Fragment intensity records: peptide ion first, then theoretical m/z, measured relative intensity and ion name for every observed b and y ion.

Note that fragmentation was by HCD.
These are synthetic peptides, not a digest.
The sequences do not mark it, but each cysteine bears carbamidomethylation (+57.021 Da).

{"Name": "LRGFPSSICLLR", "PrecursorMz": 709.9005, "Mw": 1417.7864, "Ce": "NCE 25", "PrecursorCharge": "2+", "mz": [175.119,270.192,288.203,473.263,474.282,509.761,566.303,653.358,858.483,945.519,1018.514,1092.587,1131.598,1149.609,1244.682], "intensity": [9424,5000,1154,961,1538,2115,2307,1538,1346,7310,1538,1346,2693,10000,5576], "annotation": ["y1","b2","y2","y8^2","b4","b9^2","b10^2","y11^2","b8","y8","b9","y9","b10","y10","b11"]}

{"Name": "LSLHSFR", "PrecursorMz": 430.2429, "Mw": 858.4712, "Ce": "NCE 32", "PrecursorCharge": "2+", "mz": [175.119,201.123,273.643,322.187,330.185,373.701,409.219,451.266,538.298,546.278,659.362,746.394], "intensity": [2100,2500,9600,1400,3101,5601,8701,300,100,10000,4399,5601], "annotation": ["y1","b2","y4^2","y2","y5^2","y6^2","y3","b4","b5","y4","y5","y6"]}

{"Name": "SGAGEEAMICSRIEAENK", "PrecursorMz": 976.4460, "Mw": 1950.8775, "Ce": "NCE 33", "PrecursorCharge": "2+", "mz": [145.061,147.113,216.098,261.156,273.119,402.162,461.235,531.205,590.278,602.242,681.811,703.362,711.347,733.282,775.869,840.390,846.366,868.901,904.419,932.930,946.495,1106.526,1219.610,1249.530,1350.650,1421.688,1491.657,1550.730,1691.736], "intensity": [1700,5601,2400,5898,1700,2400,2900,1400,1700,1899,900,1000,1200,1600,1400,1300,1700,1700,2300,1300,3701,10000,9399,1400,7300,7002,2700,3701,2500], "annotation": ["b2","y1","b3","y2","b4","b5","y4","b6","y5","b7","b13^2","y6","y12^2","b8","y13^2","y14^2","b9","y15^2","y16^2","y17^2","y8","y9","y10","b12","y11","y12","b14","y13","b16"]}

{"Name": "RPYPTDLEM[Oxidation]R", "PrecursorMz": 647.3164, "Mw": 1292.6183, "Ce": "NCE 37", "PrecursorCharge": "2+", "mz": [175.119,254.161,322.154,417.224,564.281,615.325,730.352,843.436,877.408,972.479], "intensity": [700,200,400,200,300,10000,1899,300,100,1300], "annotation": ["y1","b2","y2","b3","y4","b5","b6","b7","y7","b8"]}

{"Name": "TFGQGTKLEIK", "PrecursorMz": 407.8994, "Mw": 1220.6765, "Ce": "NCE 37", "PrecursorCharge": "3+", "mz": [147.113,249.123,260.197,306.145,315.713,366.237,389.239,394.747,487.287,491.225,502.324,560.822,630.419,731.466,788.488,973.568], "intensity": [10000,900,7700,100,200,200,1500,600,900,500,2900,100,1000,500,2700,400], "annotation": ["y1","b2","y2","b3","y5^2","y6^2","y3","y7^2","y9^2","b5","y4","y10^2","y5","y6","y7","y9"]}

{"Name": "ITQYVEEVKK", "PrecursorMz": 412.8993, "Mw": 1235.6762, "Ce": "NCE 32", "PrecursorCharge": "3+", "mz": [147.113,187.642,215.139,275.208,316.684,343.198,366.219,374.276,447.750,503.319,506.261,511.779,562.303,605.329,632.361,731.430,894.493,1022.552], "intensity": [4194,323,2581,6772,215,1290,1290,3979,753,2151,860,323,753,107,9141,6235,10000,215], "annotation": ["y1","y3^2","b2","y2","y5^2","b3","y6^2","y3","y7^2","y4","b4","y8^2","y9^2","b5","y5","y6","y7","y8"]}

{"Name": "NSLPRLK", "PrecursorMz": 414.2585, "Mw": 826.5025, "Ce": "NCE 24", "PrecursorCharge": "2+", "mz": [147.113,202.082,257.179,313.721,315.166,357.237,416.298,513.351,626.435,681.404,713.467], "intensity": [200,2500,300,600,1600,1100,100,10000,2500,200,1000], "annotation": ["y1","b2","y4^2","y5^2","b3","y6^2","y3","y4","y5","b6","y6"]}

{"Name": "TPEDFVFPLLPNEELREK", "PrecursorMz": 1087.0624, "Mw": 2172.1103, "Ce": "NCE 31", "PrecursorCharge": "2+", "mz": [199.108,328.150,443.177,545.341,564.306,590.246,669.375,674.383,689.314,742.909,836.383,865.977,917.469,923.491,1014.521,1046.519,1127.605,1159.603,1240.690,1337.742,1484.811,1583.879,1730.948], "intensity": [600,500,1899,500,200,3401,600,400,2400,400,900,100,300,100,5698,300,1000,300,500,10000,4800,1000,200], "annotation": ["b2","b3","b4","y4","y9^2","b5","y11^2","y5","b6","y12^2","b7","y14^2","y7","y15^2","y8","b9","y9","b10","y10","y11","y12","y13","y14"]}

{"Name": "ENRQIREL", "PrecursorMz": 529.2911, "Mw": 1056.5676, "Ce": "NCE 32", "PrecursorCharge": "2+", "mz": [132.102,261.145,399.222,400.194,407.748,417.246,463.744,464.770,528.253,530.330,641.337,658.388], "intensity": [600,200,2700,1000,500,2300,3701,10000,600,1400,1500,2500], "annotation": ["y1","y2","b6^2","b3","y6^2","y3","b7^2","y7^2","b4","y4","b5","y5"]}

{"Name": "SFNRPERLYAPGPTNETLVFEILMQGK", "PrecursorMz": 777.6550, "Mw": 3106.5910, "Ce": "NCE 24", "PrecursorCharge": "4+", "mz": [204.134,463.233,576.317,617.820,644.318,689.401,715.036,793.907,818.444,915.450,965.512,965.974,1022.516,1064.581,1072.050,1210.106], "intensity": [2500,7500,5000,5000,5000,5000,5000,2500,5000,5000,10000,7500,10000,2500,10000,2500], "annotation": ["y2","y4","y5","b10^2","b17^3","y6","b19^3","b14^2","y7","b16^2","y8","b17^2","b18^2","y9","b19^2","b21^2"]}

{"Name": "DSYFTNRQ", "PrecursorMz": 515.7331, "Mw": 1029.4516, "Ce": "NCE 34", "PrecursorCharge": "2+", "mz": [147.076,203.066,303.178,333.172,366.130,414.704,417.220,518.268,665.337,828.400], "intensity": [900,1600,500,300,700,200,2200,10000,9399,2000], "annotation": ["y1","b2","y2","y5^2","b3","y6^2","y3","y4","y5","y6"]}

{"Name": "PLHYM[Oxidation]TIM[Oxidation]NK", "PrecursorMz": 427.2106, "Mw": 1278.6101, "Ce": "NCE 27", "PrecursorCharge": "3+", "mz": [147.113,174.605,211.144,256.137,261.156,329.655,348.203,380.178,385.183,408.191,436.720,466.714,510.238,511.266,521.275,535.244,591.786,622.323,658.302,759.349,769.358,872.433,932.422], "intensity": [2400,600,600,2300,3301,6401,9800,2500,200,10000,800,1500,700,4299,7202,4099,7998,9600,1600,2700,1500,700,2000], "annotation": ["y1","b3^2","b2","b4^2","y2","b5^2","b3","b6^2","y6^2","y3","b7^2","y7^2","b8^2","b4","y4","y8^2","y9^2","y5","b5","b6","y6","b7","y7"]}

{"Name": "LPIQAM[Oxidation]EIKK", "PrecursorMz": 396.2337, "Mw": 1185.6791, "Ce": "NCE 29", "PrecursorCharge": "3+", "mz": [147.113,194.650,211.144,275.208,324.228,332.689,368.207,388.292,432.236,452.287,488.778,517.334,523.324,537.305,664.370,735.407,863.466,976.550], "intensity": [5000,909,9541,4545,303,454,1969,2877,3787,757,6209,3484,1212,10000,2121,9238,9393,2576], "annotation": ["y1","y3^2","b2","y2","b3","y5^2","y6^2","y3","y7^2","b4","y8^2","y4","b5","y9^2","y5","y6","y7","y8"]}